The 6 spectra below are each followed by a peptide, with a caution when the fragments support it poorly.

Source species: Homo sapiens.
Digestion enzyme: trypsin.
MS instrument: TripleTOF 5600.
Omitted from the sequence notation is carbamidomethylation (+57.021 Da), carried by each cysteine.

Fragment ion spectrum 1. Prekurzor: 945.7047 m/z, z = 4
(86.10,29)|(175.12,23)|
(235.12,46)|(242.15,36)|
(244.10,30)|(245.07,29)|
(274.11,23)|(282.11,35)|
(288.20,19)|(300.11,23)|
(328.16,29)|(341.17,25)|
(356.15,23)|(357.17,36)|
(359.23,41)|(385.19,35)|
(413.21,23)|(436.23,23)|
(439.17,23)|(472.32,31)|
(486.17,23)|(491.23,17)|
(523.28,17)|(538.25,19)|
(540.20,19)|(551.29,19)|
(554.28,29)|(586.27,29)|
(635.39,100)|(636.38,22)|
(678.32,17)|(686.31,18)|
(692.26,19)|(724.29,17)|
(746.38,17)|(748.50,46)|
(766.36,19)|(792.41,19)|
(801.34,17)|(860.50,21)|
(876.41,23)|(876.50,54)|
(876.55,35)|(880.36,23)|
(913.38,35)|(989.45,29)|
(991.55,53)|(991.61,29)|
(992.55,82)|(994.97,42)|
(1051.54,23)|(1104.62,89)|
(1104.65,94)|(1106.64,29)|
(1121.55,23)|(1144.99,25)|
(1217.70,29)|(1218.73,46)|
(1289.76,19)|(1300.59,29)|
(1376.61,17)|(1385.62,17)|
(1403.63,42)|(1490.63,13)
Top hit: QPFGSSPDDLLCPHPAAESPSDEGALLDQLYLALR 0.60; else other 0.40
Fragment assignments: 175.12 = y1; 359.23 = y3; 472.32 = y4; 635.39 = y5; 876.55 = y7; 991.55 = y8; 1104.65 = y9; 1217.70 = y10; 636.38 = y11-NH3^2+; 356.15 = b3-NH3; 586.27 = b6-H2O; 913.38 = b9-H2O; 1144.99 = b22-NH3^2+; 242.15 = GAL internal; 554.28 = PDDLL internal; 86.10 = immonium L/I

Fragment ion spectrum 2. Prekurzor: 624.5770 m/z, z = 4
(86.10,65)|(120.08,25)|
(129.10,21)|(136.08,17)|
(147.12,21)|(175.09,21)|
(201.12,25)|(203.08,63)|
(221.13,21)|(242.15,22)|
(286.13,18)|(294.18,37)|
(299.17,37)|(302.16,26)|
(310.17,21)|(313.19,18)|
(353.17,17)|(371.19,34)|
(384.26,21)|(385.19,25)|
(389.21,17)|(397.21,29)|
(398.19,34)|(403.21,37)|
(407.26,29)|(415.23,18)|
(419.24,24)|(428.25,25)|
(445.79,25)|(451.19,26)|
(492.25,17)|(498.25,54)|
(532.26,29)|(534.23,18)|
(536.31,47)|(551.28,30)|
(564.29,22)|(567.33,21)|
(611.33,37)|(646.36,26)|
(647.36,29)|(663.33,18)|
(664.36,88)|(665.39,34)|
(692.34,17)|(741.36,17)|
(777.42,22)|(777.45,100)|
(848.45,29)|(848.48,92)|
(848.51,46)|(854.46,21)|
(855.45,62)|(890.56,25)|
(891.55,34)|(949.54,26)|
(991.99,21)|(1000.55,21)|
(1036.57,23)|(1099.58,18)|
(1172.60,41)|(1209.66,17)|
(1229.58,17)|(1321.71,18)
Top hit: GGALLTSTSGPGFHLMLPFITSYK 0.90
Molecular formula: C116H179N27O32S
Calculated mass: 2494.2930 Da
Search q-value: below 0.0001
Protein match: Erlin-2 (ERLIN2, O94905)
Taxon: Homo sapiens
Fragment assignments: 310.17 = y2; 397.21 = y3; 498.25 = y4; 611.33 = y5; 855.45 = y7; 1099.58 = y9; 777.42 = y13^2+; 854.46 = y15^2+; 991.99 = y18^2+; 299.17 = b4; 741.36 = y6-NH3; 371.19 = y6-NH3^2+; 242.15 = GAL internal; 86.10 = immonium L/I; 120.08 = immonium F; 136.08 = immonium Y

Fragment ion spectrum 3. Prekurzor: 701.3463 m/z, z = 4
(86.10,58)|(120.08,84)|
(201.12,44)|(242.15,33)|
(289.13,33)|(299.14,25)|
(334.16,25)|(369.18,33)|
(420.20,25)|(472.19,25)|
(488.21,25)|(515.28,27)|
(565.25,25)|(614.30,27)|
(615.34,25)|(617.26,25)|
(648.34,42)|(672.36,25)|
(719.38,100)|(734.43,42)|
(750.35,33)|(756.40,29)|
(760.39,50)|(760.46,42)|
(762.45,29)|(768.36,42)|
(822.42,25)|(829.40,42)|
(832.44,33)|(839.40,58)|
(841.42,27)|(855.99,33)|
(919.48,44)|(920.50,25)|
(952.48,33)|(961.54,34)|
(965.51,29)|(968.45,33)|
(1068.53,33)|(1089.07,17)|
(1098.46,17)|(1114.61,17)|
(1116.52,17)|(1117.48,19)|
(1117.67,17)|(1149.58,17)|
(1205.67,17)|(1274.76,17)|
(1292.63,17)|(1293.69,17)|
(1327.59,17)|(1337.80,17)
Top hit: EPENINAALQETEAPYISIACDLIK 0.90
Molecular formula: C122H196N30O43S
Calculated mass: 2801.3793 Da
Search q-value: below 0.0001
Protein match: Reticulon-4 (RTN4, Q9NQC3)
Taxon: Homo sapiens
Fragment assignments: 648.34 = y5; 719.38 = y6; 768.36 = b7; 839.40 = b8; 952.48 = b9; 565.25 = b5-H2O; 750.35 = b7-H2O; 1292.63 = b12-H2O; 86.10 = immonium L/I

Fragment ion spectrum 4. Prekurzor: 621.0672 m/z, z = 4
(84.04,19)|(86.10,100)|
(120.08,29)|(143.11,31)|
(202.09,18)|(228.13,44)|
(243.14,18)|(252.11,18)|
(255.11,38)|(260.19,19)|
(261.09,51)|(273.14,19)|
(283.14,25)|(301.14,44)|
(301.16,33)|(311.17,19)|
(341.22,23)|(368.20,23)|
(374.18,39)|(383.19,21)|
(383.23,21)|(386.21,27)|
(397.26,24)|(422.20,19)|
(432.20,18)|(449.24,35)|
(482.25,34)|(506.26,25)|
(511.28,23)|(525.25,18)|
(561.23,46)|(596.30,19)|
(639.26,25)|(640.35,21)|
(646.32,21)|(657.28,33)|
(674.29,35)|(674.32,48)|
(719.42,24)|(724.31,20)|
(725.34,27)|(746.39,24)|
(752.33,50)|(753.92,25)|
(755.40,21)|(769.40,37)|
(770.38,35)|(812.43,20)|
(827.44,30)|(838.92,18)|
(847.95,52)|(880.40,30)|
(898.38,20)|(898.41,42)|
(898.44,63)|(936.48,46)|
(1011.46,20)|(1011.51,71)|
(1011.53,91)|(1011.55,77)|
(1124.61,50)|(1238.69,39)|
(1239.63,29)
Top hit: NSVMELIANGTLNILEEENHIK 0.99
Molecular formula: C106H177N29O37S
Calculated mass: 2480.2581 Da
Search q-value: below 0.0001
Protein match: Exportin-5 (XPO5, Q9HAV4)
Taxon: Homo sapiens
Fragment assignments: 397.26 = y3; 640.35 = y5; 898.41 = y7; 1011.51 = y8; 506.26 = y8^2+; 1124.61 = y9; 755.40 = y13^2+; 812.43 = y14^2+; 847.95 = y15^2+; 202.09 = b2; 432.20 = b4; 561.23 = b5; 674.32 = b6; 880.40 = y7-H2O; 746.39 = y13-H2O^2+; 838.92 = y15-H2O^2+; 283.14 = b3-H2O; 657.28 = b6-NH3; 769.40 = b7-H2O; 770.38 = b7-NH3; 374.18 = MEL internal; 386.21 = NGTL internal; 84.04 = immonium E-H2O; 86.10 = immonium L/I

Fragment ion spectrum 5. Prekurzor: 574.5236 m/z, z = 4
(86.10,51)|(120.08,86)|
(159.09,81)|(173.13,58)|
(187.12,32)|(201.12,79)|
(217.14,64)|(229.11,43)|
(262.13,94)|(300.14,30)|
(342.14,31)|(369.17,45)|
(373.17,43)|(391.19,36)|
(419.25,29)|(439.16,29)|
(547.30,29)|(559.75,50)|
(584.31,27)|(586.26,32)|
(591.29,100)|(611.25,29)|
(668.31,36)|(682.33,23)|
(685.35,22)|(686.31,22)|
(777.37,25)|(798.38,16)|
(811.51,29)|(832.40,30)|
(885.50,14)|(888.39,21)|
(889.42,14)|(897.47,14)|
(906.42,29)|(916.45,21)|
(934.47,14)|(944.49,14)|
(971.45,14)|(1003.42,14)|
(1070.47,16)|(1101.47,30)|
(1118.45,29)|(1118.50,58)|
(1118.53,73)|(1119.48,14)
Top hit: SLADLANFTPFPDEWTVEDK 0.90
Molecular formula: C105H151N23O35
Calculated mass: 2294.0743 Da
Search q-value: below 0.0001
Protein match: REST corepressor 2 (RCOR2, Q8IZ40)
Taxon: Homo sapiens
Fragment assignments: 591.29 = y5; 777.37 = y6; 906.42 = y7; 1118.50 = y9; 559.75 = y9^2+; 201.12 = b2; 685.35 = b7; 373.17 = y3-H2O; 888.39 = y7-H2O; 1003.42 = y8-H2O; 1101.47 = y9-NH3; 369.17 = b4-H2O; 668.31 = b7-NH3; 916.45 = b9-NH3; 173.13 = a2; 86.10 = immonium L/I; 120.08 = immonium F

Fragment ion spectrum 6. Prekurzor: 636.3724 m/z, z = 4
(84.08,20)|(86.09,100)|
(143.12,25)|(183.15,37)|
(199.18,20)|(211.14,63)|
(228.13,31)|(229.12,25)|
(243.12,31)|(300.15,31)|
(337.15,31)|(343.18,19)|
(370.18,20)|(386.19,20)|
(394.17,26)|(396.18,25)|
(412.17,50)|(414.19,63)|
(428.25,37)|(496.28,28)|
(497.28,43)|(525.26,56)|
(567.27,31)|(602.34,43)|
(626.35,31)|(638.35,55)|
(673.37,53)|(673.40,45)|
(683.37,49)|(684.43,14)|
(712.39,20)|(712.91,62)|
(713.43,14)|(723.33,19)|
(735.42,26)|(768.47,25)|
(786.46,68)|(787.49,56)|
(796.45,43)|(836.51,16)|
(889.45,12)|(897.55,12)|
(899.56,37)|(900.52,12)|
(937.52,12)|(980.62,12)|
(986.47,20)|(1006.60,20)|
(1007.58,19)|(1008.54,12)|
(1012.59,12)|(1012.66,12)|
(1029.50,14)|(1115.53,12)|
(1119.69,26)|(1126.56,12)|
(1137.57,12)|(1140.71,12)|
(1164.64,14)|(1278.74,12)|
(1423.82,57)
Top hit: GIEGVQVIPLIPGAGEIIIADNIIK 0.90
Molecular formula: C117H200N28O34
Calculated mass: 2541.4782 Da
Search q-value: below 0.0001
Protein match: ATP-binding cassette sub-family D member 3 (ABCD3, P28288)
Taxon: Homo sapiens
Fragment assignments: 602.34 = y5; 673.40 = y6; 899.56 = y8; 1423.82 = y14; 300.15 = b3; 683.37 = b7; 796.45 = b8; 1006.60 = b10; 1119.69 = b11; 768.47 = y7-H2O; 567.27 = b6-NH3; 143.12 = a2; 84.08 = immonium K-NH3; 86.09 = immonium L/I